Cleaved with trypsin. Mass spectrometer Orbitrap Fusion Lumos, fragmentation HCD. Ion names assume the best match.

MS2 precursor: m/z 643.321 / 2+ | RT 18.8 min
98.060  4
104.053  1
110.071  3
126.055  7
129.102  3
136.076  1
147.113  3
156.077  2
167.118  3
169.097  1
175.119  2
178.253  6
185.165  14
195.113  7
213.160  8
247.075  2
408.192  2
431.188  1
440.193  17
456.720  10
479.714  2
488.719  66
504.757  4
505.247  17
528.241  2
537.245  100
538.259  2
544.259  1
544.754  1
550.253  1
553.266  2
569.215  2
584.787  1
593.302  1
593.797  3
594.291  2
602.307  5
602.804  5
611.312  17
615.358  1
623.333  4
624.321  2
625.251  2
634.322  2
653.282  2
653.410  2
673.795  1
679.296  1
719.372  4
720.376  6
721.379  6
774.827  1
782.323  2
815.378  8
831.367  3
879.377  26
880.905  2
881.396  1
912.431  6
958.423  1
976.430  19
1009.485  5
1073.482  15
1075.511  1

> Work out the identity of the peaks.
immonium M 104.05
y1-H2O 129.10
y1 147.11
internal-PP-CO 167.12
a2 185.17
internal-PP 195.11
b2 213.16
y7-CH4SO++ 408.19
y7-H2O++ 431.19
y7++ 440.19
y8-CH4SO++ 456.72
y8-H2O++ 479.71
y8++ 488.72
y9-CH4SO++ 505.25
y9-H2O++ 528.24
y9++ 537.25
internal-PPPEE 550.25
y10-H2O++ 584.79
p-H2O++ 634.32
y5 653.28
internal-PPPEEE 679.30
y6 782.32
y7-CH4SO 815.38
y7 879.38
y8-CH4SO 912.43
y8-H2O 958.42
y8 976.43
y9-CH4SO 1009.49
y9 1073.48

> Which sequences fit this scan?
VLPPPEEEM[+15.9949]TK, 0.99

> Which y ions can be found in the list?
y1, y5, y6, y7, y8 and y9.

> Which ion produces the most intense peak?
For m/z 537.245, the assignment is y9++: the last 9 residues (PPPEEEMTK), charge 2+.

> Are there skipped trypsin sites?
None present.

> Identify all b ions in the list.
b2.